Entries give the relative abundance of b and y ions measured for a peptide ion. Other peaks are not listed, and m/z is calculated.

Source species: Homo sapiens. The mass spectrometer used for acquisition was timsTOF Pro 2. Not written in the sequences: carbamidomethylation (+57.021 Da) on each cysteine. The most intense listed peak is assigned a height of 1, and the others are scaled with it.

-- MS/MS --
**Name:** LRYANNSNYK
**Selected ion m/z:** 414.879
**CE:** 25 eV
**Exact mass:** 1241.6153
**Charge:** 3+
mz	Relative intensity	Ion
310.176	0.827	y2
313.151	0.200	y5^2
366.693	0.645	b6^2
410.209	0.324	b7^2
424.219	0.467	y3
433.256	0.529	b3
504.293	0.791	b4
511.251	1.000	y4
618.336	0.653	b5
625.294	0.302	y5
732.379	0.302	b6
739.337	0.227	y6
819.411	0.436	b7
933.454	0.355	b8

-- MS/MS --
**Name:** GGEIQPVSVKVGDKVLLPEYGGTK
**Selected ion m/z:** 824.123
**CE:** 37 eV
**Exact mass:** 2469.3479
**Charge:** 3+
mz	Relative intensity	Ion
244.093	0.094	b3
357.177	0.453	b4
485.235	1.000	b5
525.267	0.109	y5
582.288	0.422	b6
654.309	0.292	y6
681.357	0.708	b7
688.875	0.599	y13^2
697.886	0.297	b14^2
738.409	0.474	y14^2
747.420	0.323	b15^2
751.362	0.646	y7
768.389	0.427	b8
803.962	0.521	b16^2
851.991	0.344	y16^2
860.504	0.354	b17^2
864.446	0.307	y8
867.457	0.276	b9
895.507	0.688	y17^2
945.041	0.583	y18^2
977.530	0.521	y9
993.567	0.552	y19^2
995.552	0.599	b10
1055.083	0.734	b20^2
1057.596	0.823	y20^2
1076.599	0.266	y10
1114.138	0.406	y21^2
1204.694	0.432	y11
1376.742	0.271	y13
1475.810	0.104	y14

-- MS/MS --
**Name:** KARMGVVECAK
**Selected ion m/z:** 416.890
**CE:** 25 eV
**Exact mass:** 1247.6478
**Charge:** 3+
mz	Relative intensity	Ion
303.649	0.745	y5^2
322.189	0.821	b6^2
356.240	0.627	b3
371.723	0.435	b7^2
378.181	0.841	y3
436.245	0.676	b8^2
487.281	0.979	b4
507.223	0.607	y4
516.260	1.000	b9^2
525.265	0.848	y9^2
560.784	0.958	y10^2
606.292	0.828	y5
643.371	0.896	b6
762.381	0.469	y7

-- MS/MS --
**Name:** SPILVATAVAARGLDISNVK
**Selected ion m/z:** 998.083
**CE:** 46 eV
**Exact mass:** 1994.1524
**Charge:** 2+
mz	Relative intensity	Ion
447.256	0.814	y4
560.340	0.855	y5
675.367	1.000	y6
682.413	0.907	b7
753.451	0.536	b8
845.473	0.557	y8
1150.694	0.485	b12
1242.716	0.361	y12
1313.754	0.763	y13
1414.801	0.938	y14
1485.838	0.299	y15